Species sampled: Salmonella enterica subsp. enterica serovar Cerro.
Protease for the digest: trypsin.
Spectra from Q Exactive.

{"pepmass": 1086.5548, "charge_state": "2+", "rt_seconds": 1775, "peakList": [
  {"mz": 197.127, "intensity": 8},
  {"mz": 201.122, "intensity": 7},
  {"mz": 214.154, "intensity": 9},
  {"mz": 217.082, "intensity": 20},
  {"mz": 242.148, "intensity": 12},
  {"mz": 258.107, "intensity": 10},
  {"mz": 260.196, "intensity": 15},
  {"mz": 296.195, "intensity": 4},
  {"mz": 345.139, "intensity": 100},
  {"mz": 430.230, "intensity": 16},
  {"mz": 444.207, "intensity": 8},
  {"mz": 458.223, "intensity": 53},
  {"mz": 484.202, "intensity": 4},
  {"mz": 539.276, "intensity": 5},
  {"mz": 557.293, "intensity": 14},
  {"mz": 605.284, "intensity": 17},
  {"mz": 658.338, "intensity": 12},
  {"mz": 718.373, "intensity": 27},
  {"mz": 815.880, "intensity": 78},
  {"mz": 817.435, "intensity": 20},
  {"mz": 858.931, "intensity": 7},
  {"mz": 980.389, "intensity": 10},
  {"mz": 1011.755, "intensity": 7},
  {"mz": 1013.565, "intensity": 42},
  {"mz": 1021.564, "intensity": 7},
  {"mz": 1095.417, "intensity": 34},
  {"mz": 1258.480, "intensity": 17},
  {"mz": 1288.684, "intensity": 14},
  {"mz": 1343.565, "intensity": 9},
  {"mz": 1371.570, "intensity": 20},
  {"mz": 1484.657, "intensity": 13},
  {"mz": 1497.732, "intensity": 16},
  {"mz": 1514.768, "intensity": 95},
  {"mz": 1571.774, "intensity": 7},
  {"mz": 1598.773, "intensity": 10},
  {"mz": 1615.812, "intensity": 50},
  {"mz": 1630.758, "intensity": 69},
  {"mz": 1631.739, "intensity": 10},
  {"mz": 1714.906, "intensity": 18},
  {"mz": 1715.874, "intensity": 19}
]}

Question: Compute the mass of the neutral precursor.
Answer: The expression (m/z − 1.00728) × 2 evaluates to 2171.095 Da.

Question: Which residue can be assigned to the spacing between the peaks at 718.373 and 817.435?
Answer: With a residue mass of 99.068, valine (V) matches the gap of 99.062.

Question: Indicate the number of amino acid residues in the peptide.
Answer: Length: 20 residues.

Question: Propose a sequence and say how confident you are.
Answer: SEQIVTPESSTPVVLNNETK, probability 99%

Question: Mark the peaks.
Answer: y5 605.284, y6 718.373, y7 817.435, y9 1013.565, y12 1288.684, y14 1514.768, y15 1615.812, y16 1714.906, b2 217.082, b3 345.139, b4 458.223, b5 557.293, b6 658.338, y14-NH3 1497.732, y15-NH3 1598.773, b5-H2O 539.276, a4 430.230, internal PV 197.127, internal VT 201.122, internal QI-CO 214.154, internal QI 242.148, internal EQ 258.107, internal PVV 296.195

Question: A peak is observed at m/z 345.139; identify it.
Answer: It is b3 at m/z 345.139: the first 3 residues (SEQ), charge 1+.

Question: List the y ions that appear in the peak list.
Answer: y5, y6, y7, y9, y12, y14, y15 and y16.